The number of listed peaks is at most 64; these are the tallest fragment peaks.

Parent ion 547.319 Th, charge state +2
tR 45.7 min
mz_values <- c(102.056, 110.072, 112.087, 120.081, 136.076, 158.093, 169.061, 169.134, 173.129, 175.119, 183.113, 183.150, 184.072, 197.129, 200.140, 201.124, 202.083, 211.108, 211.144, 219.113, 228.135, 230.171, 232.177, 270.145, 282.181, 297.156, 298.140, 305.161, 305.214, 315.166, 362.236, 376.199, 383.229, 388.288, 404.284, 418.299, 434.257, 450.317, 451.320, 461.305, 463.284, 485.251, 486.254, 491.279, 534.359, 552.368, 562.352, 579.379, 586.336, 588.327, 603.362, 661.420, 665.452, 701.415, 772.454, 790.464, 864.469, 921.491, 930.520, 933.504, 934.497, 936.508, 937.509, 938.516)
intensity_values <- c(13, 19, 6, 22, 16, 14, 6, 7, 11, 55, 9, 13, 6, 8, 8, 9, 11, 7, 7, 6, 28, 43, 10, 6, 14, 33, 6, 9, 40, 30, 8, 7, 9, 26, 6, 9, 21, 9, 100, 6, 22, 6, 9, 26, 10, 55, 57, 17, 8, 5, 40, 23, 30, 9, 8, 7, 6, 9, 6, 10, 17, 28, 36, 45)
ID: [+304.2071]-GEPIAFR (prob. 50%) / [+304.2071]-GEPLAFR (prob. 50%)
Precursor neutral mass: 1092.623 Da
Labelled peaks (first sequence): 102.06 = E immonium; 112.09 = R-NH3 immonium; 120.08 = F immonium; 158.09 = y1-NH3; 175.12 = y1; 282.18 = PIA internal; 305.16 = y2-NH3; 305.21 = whole tag; 362.24 = b1; 376.20 = y3-NH3; 463.28 = a2; 491.28 = b2; 586.34 = y5-NH3; 588.33 = b3; 603.36 = y5; 701.42 = b4; 772.45 = b5

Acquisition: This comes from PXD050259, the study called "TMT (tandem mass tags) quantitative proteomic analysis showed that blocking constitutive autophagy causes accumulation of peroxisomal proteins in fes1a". In terms of species, the sample is from Arabidopsis thaliana. Conditions of this sample: material: seedlings; medium: MS solid medium. Protease for the digest: trypsin. MS/MS on Q Exactive HF, fragmentation by HCD.